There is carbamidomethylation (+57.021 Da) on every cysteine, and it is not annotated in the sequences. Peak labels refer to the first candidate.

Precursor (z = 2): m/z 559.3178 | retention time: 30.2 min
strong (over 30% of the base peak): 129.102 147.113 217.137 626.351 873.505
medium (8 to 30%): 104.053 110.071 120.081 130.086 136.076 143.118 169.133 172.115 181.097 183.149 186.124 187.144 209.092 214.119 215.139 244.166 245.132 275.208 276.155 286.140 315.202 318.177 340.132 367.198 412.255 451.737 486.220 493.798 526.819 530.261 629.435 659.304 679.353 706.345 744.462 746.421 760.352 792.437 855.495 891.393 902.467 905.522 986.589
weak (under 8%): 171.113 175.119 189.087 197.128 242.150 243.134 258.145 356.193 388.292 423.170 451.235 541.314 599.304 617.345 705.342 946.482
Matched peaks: {"imm M": 104.053, "y1-H2O": 129.102, "y1-NH3": 130.086, "y1": 147.113, "a2": 217.137, "b2": 245.132, "y2": 275.208, "y3": 388.292, "int(EDIQ)": 486.220, "y8^2": 493.798, "y5": 629.435, "y6": 744.462, "y7-H2O": 855.495, "y7": 873.505, "y8": 986.589}
Sequence: MIEDIQIKK [near certain, 99%]
Modified residues: none
Chemical formula: C49H88N12O15S
Monoisotopic mass: 1116.6213 Da
Matched intensity: 40%
Bond coverage: 7 of 8
Source protein: Flagellar Assembly Protein A N-terminal region domain-containing protein (SMUL_1476, A0AA86ALC4)
Protein's organism: Sulfurospirillum multivorans
Order taken from the database: I5-Q6

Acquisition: Organisms in this study: Sulfurospirillum multivorans and Sulfurospirillum cavolei NBRC 109482. The sample: material: cells; extract: crude extract, short SDS gel cleanup. Digestion of the proteins employed trypsin. Acquisition: HCD on Orbitrap Fusion.